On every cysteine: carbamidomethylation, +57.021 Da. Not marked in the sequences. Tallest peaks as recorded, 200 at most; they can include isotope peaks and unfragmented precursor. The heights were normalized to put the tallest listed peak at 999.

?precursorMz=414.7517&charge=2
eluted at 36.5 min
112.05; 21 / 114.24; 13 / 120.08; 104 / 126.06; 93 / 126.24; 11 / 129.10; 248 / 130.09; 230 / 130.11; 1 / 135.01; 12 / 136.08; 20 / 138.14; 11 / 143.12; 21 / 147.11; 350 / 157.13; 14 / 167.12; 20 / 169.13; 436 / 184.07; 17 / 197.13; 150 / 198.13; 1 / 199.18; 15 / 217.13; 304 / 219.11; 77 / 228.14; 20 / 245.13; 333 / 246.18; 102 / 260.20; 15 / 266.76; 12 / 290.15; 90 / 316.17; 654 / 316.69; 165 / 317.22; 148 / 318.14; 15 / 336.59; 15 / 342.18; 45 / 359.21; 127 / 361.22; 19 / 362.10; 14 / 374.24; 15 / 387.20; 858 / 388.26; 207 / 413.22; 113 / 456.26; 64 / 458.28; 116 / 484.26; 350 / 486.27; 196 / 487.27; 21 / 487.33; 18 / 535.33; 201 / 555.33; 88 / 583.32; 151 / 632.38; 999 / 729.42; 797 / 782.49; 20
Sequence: VPPFAAVK - 0.99
PTMs: none | Formula: C41H65N9O9 | Calculated mass: 827.4905 Da | Matched intensity: 91% | Bond coverage: 7 of 7 | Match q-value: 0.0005 | Protein match: Glycine reductase complex selenoprotein GrdB2 (TPE_2133, S5ZPS2) | Protein positions: 214-221 | Precursor neutral mass: 827.489 Da | Order not shown by the fragments: none
Ion assignments:
120.08 → F immonium
129.10 → y1-18
130.09 → y1-17
130.11 → y1-18 isotope
147.11 → y1
169.13 → a2
197.13 → b2
198.13 → b2 isotope
217.13 → internal-PF-28
219.11 → internal-FA
245.13 → internal-PF
246.18 → y2
290.15 → internal-FAA
316.17 → internal-PFA
316.69 → y6^2+
317.22 → y3
342.18 → internal-PPF
387.20 → internal-PFAA
388.26 → y4
413.22 → internal-PPFA
484.26 → internal-PPFAA
486.27 → internal-PFAAV
535.33 → y5
555.33 → a6
583.32 → b6
632.38 → y6
729.42 → y7

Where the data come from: The sample: organism: Treponema pedis; material: cell pellet. The digest was prepared with trypsin. Measurements were performed with Q Exactive as the instrument.